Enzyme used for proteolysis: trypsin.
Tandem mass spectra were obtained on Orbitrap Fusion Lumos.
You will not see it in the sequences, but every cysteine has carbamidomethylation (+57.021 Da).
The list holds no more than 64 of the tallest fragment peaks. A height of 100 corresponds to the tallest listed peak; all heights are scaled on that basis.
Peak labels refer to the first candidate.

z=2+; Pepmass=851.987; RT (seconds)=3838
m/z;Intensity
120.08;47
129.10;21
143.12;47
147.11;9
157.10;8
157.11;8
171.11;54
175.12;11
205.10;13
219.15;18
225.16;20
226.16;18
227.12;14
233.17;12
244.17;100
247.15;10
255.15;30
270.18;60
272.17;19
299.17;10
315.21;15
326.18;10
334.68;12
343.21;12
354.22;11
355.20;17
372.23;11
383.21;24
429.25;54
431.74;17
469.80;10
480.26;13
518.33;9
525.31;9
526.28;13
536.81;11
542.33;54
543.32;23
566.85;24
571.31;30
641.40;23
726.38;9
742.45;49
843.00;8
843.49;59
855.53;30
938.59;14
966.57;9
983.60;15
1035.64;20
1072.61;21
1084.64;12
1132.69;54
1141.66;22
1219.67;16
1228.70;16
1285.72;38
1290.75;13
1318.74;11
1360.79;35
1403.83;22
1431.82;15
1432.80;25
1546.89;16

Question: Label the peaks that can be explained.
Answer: {"imm(F)": 120.08, "y1-H2O": 157.11, "y1": 175.12, "b2-NH3": 227.12, "y2-NH3": 255.15, "y2": 272.17, "a3": 315.21, "b3-NH3": 326.18, "b3": 343.21, "b7^2": 383.21, "b8^2": 431.74, "y8^2": 469.80, "b9^2": 480.26, "y9^2": 518.33, "b10^2": 536.81, "y10^2": 566.85, "b5": 571.31, "precursor-H2O^2": 843.00, "precursor-NH3^2": 843.49, "y8": 938.59, "y9": 1035.64, "b10": 1072.61, "y10": 1132.69, "b11": 1219.67, "a12": 1290.75, "b12": 1318.74, "y12": 1360.79, "a13": 1403.83, "b13": 1431.82, "y14": 1546.89}

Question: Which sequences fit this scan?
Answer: RSVPMPPPPLFVLPR - 90%

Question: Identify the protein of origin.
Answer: Fetuin-B (FETUB, A0A6J2CI66), residues 19 to 33.

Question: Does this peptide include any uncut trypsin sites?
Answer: The missed-cleavage count is 1, with no cut after R1.

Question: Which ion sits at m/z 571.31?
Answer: The m/z 571.31 peak is b5, meaning the first 5 residues (RSVPM), charge 1+.

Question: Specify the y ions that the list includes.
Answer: y1, y2, y8, y9, y10, y12 and y14.